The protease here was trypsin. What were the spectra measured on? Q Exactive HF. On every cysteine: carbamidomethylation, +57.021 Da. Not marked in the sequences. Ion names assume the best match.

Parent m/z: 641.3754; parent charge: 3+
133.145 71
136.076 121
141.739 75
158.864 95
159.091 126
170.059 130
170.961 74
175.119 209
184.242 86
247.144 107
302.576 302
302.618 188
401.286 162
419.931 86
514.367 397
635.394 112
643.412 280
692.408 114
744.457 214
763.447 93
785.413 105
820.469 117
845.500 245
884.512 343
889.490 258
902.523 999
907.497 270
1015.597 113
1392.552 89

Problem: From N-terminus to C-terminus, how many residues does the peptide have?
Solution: 18 residues in total.

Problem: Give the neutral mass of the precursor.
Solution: It is 1921.104 Da, since (m/z − 1.00728) × 3 gives that value.

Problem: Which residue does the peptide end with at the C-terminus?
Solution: Arginine (R)

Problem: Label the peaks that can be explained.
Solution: y1 = 175.119, y3 = 401.286, y4 = 514.367, y5 = 643.412, y6 = 744.457, y7 = 845.500, y8 = 902.523, y9 = 1015.597, b5 = 635.394, b6 = 692.408, b7 = 763.447, b8 = 820.469, b9 = 907.497, y8-H2O = 884.512, b9-H2O = 889.490, internal FV = 247.144

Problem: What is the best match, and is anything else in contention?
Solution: KFVFLGAGSIGTTEILLR - confident

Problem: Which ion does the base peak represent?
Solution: The ion observed at m/z 902.523 is y8. It represents the last 8 residues (GTTEILLR), charge 1+.

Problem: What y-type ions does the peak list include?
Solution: y1, y3, y4, y5, y6, y7, y8 and y9.